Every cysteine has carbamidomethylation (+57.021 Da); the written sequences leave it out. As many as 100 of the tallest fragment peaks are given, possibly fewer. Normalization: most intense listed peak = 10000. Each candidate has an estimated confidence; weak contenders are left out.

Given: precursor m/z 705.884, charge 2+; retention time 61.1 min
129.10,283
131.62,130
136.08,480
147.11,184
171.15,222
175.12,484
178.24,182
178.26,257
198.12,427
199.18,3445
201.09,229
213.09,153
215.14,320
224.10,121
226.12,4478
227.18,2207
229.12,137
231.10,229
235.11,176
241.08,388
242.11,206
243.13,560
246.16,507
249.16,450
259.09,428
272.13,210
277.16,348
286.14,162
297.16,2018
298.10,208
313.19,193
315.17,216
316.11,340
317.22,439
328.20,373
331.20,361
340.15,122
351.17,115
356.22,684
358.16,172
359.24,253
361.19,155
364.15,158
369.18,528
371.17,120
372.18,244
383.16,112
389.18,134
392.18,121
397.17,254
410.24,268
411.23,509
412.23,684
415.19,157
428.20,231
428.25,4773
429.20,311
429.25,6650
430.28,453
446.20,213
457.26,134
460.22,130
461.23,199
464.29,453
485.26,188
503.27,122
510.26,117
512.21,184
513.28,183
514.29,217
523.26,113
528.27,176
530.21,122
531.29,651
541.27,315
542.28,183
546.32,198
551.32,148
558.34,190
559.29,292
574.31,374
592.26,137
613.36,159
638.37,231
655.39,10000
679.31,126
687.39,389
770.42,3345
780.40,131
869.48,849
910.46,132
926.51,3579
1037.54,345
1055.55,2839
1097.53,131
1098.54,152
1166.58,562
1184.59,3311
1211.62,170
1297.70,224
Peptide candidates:
- LLEEGVDPQALAR (99%)
Modified residues: none | Molecular formula: C61H103N17O21 | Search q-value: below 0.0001 | Order taken from the database: none
What each peak is: 175.12 = y1 +R, 246.16 = y2 +A, 359.24 = y3 +L, 430.28 = y4 +A, 558.34 = y5 +Q, 655.39 = y6 +P, 328.20 = y6^2, 770.42 = y7 +D, 869.48 = y8 +V, 926.51 = y9 +G, 1055.55 = y10 +E, 1184.59 = y11 +E, 227.18 = b2 +LL, 356.22 = b3 +E, 485.26 = b4 +E, 542.28 = b5 +G, 638.37 = y6-NH3, 1037.54 = y10-H2O, 1166.58 = y11-H2O, 199.18 = a2, 457.26 = a4, 514.29 = a5, 198.12 = PQ-CO internal, 213.09 = DP internal, 215.14 = LE-CO internal, 226.12 = PQ internal, 231.10 = EE-CO internal, 241.08 = EE-H2O internal, 243.13 = LE internal, 259.09 = EE internal, 272.13 = GVD internal, 286.14 = EGV internal, 297.16 = PQA internal, 298.10 = EEG-H2O internal, 313.19 = QAL internal, 316.11 = EEG internal, 369.18 = GVDP internal, 372.18 = LEE internal, 410.24 = PQAL internal, 415.19 = EEGV internal, 429.20 = LEEG internal

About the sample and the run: Derived from Moorella thermoacetica ATCC 39073. Sample conditions: strain: ATCC 39073. Enzyme: trypsin. Fragmentation was carried out by HCD, with Orbitrap Fusion Lumos as the instrument.